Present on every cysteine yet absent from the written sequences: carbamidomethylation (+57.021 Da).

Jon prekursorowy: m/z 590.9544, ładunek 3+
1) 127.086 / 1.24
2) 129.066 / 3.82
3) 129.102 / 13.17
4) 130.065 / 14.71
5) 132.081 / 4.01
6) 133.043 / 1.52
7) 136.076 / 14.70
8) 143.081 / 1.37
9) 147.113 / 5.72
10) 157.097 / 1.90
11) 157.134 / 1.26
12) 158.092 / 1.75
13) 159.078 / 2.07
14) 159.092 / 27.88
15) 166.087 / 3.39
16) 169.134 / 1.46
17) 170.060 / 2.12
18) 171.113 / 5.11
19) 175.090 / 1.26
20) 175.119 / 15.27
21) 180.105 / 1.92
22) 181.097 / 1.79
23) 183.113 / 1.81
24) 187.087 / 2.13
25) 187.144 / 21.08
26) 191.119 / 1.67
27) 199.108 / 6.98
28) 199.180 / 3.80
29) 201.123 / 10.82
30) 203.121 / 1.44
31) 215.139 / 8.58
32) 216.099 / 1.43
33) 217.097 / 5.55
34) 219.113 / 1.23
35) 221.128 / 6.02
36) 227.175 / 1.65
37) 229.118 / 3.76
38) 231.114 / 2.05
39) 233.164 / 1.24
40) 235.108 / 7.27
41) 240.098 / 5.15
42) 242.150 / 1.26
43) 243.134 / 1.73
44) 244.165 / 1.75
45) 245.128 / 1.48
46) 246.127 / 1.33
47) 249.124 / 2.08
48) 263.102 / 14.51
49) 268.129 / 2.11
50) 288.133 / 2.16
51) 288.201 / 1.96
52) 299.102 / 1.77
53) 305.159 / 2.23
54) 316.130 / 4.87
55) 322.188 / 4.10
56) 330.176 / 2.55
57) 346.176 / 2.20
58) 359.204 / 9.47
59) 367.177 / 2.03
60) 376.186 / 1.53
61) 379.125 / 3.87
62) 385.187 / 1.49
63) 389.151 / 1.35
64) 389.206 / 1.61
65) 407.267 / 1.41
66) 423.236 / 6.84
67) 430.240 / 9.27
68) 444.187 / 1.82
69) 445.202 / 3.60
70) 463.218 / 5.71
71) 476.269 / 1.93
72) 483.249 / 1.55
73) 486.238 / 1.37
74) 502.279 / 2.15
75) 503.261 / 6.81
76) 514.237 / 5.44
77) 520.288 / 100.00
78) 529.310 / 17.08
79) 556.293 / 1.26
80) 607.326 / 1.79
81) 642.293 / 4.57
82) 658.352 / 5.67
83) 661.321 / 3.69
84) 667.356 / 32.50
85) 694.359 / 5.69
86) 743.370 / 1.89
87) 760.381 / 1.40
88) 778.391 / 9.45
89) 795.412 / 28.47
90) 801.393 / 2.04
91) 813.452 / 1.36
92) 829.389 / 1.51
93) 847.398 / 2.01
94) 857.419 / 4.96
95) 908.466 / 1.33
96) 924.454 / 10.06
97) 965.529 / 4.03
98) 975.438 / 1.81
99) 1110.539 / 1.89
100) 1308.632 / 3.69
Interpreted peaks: 175.119 -> y1; 322.188 -> y2; 423.236 -> y3; 520.288 -> y4; 667.356 -> y5; 795.412 -> y6; 924.454 -> y7; 1110.539 -> y8; 1308.632 -> y10; 263.102 -> b2; 376.186 -> b3; 463.218 -> b4; 661.321 -> b6; 847.398 -> b7; 158.092 -> y1-NH3; 305.159 -> y2-NH3; 502.279 -> y4-H2O; 503.261 -> y4-NH3; 778.391 -> y6-NH3; 389.206 -> y6-H2O^2; 445.202 -> b4-H2O; 829.389 -> b7-H2O; 235.108 -> a2; 171.113 -> internal PT-CO; 181.097 -> internal PT-H2O; 183.113 -> internal IS-H2O; 199.108 -> internal PT; 201.123 -> internal IS; 221.128 -> internal TF-CO; 229.118 -> internal DI; 231.114 -> internal TF-H2O; 245.128 -> internal FP; 249.124 -> internal TF; 288.133 -> internal TW; 316.130 -> internal WE; 346.176 -> internal FPT; 367.177 -> internal PTW-H2O; 385.187 -> internal PTW; 444.187 -> internal WEQ; 159.092 -> Imm-W
Peptide: FDISPTWEQFPTFR
Reliability: 0.99
Molecular formula: C85H115N19O23 | Theoretical neutral mass: 1769.8413 Da | Order not fixed by the main ion series: F1-D2, P5-T6

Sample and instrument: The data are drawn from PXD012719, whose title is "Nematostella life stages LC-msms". Origin (species): Nematostella vectensis. Digestion was done with trypsin. The spectra were recorded on Q Exactive. The software merged each recognised isotope cluster into one peak at charge 1.